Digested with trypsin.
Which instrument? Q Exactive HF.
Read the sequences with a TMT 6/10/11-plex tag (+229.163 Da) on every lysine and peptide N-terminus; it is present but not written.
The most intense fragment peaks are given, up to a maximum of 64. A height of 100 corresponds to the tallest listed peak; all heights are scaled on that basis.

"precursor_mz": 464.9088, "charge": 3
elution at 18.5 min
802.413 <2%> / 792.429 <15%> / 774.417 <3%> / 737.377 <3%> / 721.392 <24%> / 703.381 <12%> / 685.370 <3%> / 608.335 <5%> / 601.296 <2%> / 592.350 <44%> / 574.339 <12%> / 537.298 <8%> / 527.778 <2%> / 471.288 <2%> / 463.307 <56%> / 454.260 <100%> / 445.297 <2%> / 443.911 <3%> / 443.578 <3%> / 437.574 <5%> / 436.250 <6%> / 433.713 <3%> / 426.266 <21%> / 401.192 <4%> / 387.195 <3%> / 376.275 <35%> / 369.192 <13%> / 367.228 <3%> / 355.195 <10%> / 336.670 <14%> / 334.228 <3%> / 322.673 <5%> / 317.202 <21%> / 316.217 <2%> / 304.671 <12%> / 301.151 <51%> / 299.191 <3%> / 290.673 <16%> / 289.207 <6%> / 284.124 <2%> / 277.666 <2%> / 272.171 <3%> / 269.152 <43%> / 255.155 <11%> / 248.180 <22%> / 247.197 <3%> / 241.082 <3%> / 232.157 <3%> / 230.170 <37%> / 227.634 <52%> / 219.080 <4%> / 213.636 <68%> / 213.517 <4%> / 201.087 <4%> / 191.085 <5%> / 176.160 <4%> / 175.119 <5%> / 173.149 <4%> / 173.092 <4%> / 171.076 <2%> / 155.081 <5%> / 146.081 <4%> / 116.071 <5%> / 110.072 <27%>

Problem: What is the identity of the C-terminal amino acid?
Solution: It is lysine (K).

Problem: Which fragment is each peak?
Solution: 376.275 is y1, 463.307 is y2, 232.157 is y2^2, 592.350 is y3, 721.392 is y4, 792.429 is y5, 317.202 is b1, 454.260 is b2, 227.634 is b2^2, 601.296 is b3, 301.151 is b3^2, 336.670 is b4^2, 401.192 is b5^2, 445.297 is y2-H2O, 574.339 is y3-H2O, 703.381 is y4-H2O, 774.417 is y5-H2O, 436.250 is b2-H2O, 537.298 is b3-CH4SO, 608.335 is b4-CH4SO, 737.377 is b5-CH4SO, 289.207 is a1, 426.266 is a2, 443.578 is p-CH4SO^3, 173.092 is int. AE-CO, 191.085 is int. M(+15.99)A-CO, 201.087 is int. AE, 219.080 is int. M(+15.99)A, 110.072 is imm H, 230.170 is whole tag, 443.911 is p-CH4SO^3 isotope

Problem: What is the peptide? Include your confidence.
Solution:
1. SHM(+15.99)AEESK | 99%